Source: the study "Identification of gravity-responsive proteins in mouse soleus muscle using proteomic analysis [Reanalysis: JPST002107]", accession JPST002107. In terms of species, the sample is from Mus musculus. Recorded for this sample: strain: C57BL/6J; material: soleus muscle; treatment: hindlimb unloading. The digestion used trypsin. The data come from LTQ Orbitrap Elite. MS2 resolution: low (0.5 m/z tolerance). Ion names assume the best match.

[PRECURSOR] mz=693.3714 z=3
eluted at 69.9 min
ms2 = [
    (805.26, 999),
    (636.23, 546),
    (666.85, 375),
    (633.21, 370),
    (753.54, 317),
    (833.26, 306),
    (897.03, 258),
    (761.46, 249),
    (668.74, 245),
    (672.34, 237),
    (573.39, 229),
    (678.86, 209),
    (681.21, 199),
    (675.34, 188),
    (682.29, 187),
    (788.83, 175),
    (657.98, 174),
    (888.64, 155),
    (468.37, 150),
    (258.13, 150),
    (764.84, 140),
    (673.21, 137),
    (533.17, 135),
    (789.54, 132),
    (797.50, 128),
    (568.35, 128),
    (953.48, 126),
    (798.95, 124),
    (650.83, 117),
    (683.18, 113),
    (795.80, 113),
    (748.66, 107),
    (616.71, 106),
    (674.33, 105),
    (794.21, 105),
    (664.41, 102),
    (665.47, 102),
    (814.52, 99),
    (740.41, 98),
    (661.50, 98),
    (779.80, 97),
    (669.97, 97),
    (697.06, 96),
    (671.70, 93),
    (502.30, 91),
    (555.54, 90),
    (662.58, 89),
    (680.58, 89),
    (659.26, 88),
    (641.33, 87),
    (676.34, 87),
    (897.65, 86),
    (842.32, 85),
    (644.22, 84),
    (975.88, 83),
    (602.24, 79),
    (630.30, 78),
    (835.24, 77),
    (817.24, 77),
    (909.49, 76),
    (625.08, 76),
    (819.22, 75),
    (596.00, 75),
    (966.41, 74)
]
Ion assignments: 502.30 y5+; 573.39 y6+; 814.52 y8+; 833.26 y15++; 897.03 y16++; 953.48 y17++; 636.23 y17+++; 468.37 b7++; 568.35 b9++; 633.21 b10++; 697.06 b11++; 753.54 b12++; 788.83 b13++; 909.49 b15++; 966.41 b17++; 797.50 y8-NH3+; 258.13 a2+; 533.17 b4-H2O+ or b8++
Top candidate: (cam)-DLQHRLDEAEQLALKGGK, probability 30%; alternatively (cam)-DLQHRLDEAEQIALKGGK, probability 30%; alternatively D(cam)LQHRLDEAEQLALKGGK, probability 25%